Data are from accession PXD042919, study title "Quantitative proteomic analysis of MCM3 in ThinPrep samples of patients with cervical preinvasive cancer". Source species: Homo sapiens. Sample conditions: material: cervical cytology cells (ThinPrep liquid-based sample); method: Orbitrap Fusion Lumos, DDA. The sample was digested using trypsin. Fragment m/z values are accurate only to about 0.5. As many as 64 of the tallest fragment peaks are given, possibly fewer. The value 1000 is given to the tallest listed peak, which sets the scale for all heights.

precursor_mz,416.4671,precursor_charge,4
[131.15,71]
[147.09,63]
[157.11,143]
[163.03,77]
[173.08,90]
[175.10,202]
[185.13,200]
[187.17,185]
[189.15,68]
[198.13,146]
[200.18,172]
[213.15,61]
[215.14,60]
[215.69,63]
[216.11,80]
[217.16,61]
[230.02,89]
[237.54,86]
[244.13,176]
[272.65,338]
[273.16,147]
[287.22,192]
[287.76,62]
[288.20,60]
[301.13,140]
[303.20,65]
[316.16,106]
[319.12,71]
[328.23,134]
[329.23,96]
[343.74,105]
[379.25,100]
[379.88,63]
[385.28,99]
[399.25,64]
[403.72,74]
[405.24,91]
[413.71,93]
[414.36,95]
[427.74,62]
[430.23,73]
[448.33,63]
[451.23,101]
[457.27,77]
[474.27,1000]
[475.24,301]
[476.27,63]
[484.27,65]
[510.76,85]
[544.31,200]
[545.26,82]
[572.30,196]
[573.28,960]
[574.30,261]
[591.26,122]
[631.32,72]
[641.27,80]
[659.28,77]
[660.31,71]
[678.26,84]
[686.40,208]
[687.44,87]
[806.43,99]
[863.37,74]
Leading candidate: GGPRGFSCGSAIVGGGKR
Confidence: almost certain, 99%
Elemental formula: C69H115N25O21S
Monoisotopic mass: 1661.8420 Da
Precursor mass error: -1.6 ppm
Matched intensity: 50%
Bond coverage: 10 of 17
Taxon: Homo sapiens
Residues the ladder does not order: G1-G5, G9-S10
What each peak is: 474.27 y5, 573.28 y6, 475.24 y5 M+1, 574.30 y6 M+1, 686.40 y7, 175.10 y1, 544.31 a6, 572.30 b6, 157.11 y1-H2O, 343.74 y7++, 451.23 y10++, 379.25 y8++, 413.71 y9-H2O++ or y13+++, 687.44 y7 M+1, 641.27 b7-H2O, 457.27 y5-NH3, 659.28 b7, 631.32 a7, 303.20 y2, 399.25 y4-H2O, 213.15 b5++